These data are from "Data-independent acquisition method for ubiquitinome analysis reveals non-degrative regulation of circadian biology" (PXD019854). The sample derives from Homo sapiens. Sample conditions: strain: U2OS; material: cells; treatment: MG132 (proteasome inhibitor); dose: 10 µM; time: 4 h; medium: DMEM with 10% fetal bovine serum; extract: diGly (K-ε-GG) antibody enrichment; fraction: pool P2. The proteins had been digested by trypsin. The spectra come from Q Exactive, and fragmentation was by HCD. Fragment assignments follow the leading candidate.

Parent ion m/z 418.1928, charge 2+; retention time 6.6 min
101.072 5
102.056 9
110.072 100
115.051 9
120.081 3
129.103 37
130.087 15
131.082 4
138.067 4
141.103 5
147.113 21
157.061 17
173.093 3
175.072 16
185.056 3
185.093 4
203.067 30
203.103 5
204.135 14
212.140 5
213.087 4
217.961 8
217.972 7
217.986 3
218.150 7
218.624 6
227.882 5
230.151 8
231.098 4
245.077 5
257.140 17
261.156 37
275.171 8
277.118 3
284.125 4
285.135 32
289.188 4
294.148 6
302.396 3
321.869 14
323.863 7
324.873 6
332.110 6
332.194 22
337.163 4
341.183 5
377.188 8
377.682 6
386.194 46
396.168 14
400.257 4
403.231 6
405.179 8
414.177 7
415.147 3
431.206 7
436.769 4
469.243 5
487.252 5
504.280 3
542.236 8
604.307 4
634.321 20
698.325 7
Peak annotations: {"y1": 147.113, "y2": 294.148, "y3": 431.206, "b4": 405.179, "b5": 542.236, "y1-H2O": 129.103, "y1-NH3": 130.087, "y2-CH4SO": 230.151, "y2-NH3": 277.118, "y3-NH3": 414.177, "b4-CH4SO": 341.183, "precursor-CH4SO++": 386.194, "H immonium": 110.072}
Likeliest peptide: M(ox)AVSHM(ox)K
Estimated confidence: 0.80
Could also be: anything else (prob. 0.20)
Neutral mass: 834.371 Da